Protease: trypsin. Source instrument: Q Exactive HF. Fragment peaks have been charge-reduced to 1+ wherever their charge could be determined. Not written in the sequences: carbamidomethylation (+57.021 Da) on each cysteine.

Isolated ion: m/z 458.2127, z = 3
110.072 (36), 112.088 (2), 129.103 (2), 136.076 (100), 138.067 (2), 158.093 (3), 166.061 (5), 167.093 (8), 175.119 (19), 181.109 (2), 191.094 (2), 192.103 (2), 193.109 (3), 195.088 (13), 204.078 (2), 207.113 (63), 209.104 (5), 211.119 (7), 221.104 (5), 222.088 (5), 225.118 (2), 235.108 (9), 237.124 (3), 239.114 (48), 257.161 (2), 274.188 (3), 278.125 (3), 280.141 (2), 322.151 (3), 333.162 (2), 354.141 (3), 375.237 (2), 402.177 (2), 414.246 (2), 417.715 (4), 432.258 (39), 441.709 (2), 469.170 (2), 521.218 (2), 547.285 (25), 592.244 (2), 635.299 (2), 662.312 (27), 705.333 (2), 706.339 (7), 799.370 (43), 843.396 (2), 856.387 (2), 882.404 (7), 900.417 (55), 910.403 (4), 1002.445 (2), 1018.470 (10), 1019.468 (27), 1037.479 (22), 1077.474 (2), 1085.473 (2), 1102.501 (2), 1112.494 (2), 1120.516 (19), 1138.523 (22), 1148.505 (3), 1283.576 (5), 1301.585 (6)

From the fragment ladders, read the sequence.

The precursor is at m/z 458.2127, its charge is 3+, and its neutral mass is 1371.616 Da.

The y ladder begins at 19.018 (water plus a proton) and is read from the C-terminus:
y1 175.119: +156.101 = R
y2 274.188: +99.069 = V
y3 375.237: +101.049 = T
y4 432.258: +57.021 = G
y5 547.285: +115.027 = D
y6 662.312: +115.027 = D
y7 799.370: +137.058 = H
y8 900.417: +101.047 = T
y9 1037.479: +137.062 = H
y10 1138.523: +101.044 = T
y11 1301.585: +163.062 = Y
The gap from the last y ion to the whole peptide (MH+) is 71.04, which corresponds to A

Record: peptide AYTHTHDDGTVR, matched; mass 1371.617 Da, calculated.

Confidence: 99%
Explained peaks: 110.072 (Imm-H), 112.088 (Imm-R-NH3), 136.076 (Imm-Y), 158.093 (y1-NH3), 175.119 (y1), 207.113 (a2), 211.119 (TH-CO internal), 221.104 (TH-H2O internal), 235.108 (b2), 239.114 (TH internal), 257.161 (y2-NH3), 274.188 (y2), 354.141 (THD internal), 375.237 (y3), 402.177 (YTH internal), 414.246 (y4-H2O), 432.258 (y4), 441.709 (y8-H2O++), 469.170 (THDD internal), 547.285 (y5), 662.312 (y6), 799.370 (y7), 882.404 (y8-H2O), 900.417 (y8), 1019.468 (y9-H2O), 1037.479 (y9), 1120.516 (y10-H2O), 1138.523 (y10), 1283.576 (y11-H2O), 1301.585 (y11)